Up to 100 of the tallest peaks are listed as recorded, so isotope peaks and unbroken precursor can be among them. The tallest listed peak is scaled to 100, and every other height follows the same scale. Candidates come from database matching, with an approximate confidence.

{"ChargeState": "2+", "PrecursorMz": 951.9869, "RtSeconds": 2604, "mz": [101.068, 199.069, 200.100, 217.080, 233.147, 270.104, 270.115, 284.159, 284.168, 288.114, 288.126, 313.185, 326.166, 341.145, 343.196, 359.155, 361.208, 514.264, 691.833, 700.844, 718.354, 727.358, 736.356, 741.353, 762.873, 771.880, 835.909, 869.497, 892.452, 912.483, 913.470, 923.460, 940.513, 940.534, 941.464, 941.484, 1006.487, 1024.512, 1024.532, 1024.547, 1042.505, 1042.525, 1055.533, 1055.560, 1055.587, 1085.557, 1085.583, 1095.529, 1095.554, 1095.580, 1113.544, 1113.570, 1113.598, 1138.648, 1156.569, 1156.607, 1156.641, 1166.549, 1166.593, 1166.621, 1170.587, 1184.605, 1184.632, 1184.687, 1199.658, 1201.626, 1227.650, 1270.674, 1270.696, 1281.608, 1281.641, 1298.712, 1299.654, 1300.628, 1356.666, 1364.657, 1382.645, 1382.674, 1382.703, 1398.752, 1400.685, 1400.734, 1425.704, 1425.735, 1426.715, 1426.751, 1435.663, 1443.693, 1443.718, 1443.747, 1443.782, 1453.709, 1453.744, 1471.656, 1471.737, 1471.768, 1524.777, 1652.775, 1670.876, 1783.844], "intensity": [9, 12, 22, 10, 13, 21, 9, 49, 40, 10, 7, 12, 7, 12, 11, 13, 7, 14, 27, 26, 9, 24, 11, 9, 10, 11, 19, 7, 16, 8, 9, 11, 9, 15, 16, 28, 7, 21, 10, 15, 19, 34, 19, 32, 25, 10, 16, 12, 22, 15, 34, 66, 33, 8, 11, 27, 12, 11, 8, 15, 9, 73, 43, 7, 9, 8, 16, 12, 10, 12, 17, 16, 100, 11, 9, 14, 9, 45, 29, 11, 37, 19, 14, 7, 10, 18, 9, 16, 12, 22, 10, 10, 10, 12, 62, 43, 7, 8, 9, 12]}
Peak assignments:
- 101.068: a(1)
- 233.147: y(2)
- 313.185: b(3)
- 343.196: y(3)-H2O
- 361.208: y(3)
- 514.264: b(9)++
- 736.356: y(13)-H2O++
- 762.873: b(14)-H2O++
- 771.880: b(14)++
- 835.909: b(15)++
- 892.452: b(16)++
- 1156.569: b(10)
- 1227.650: b(11)
- 1356.666: b(12)
- 1471.737: y(13)-H2O
- 1524.777: b(14)-H2O
- 1652.775: b(15)-H2O
- 1670.876: b(15)
- 1783.844: b(16)
Potential peptides:
1. QIATEKQDLEAEVSQLT (prob. 85%)
Mods: none
Formula: C80H135N21O32
Precursor mass error: +0.5 ppm
Observed mass: 1901.959 Da
Stretches of unproven order: Q1-A3, T4-L9, V13-S14

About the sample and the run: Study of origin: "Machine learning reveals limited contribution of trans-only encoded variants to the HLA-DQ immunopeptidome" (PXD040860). The origin of the sample is Homo sapiens. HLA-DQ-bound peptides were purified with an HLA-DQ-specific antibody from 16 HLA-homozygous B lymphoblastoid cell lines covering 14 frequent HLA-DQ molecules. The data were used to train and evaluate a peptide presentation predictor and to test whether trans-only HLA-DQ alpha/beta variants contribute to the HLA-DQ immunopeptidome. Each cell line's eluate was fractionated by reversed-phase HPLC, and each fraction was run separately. Conditions of this sample: run type: fraction series; strain: IHW09060; material: HLA-homozygous B lymphoblastoid cells; medium: RPMI with 15% fetal bovine serum and sodium pyruvate; extract: HLA-DQ-bound peptides (SPVL3 antibody affinity eluate); fraction: RP-HPLC fraction 21. The analysis was done without digesting the sample with a protease. The measurements were made on TripleTOF 5600.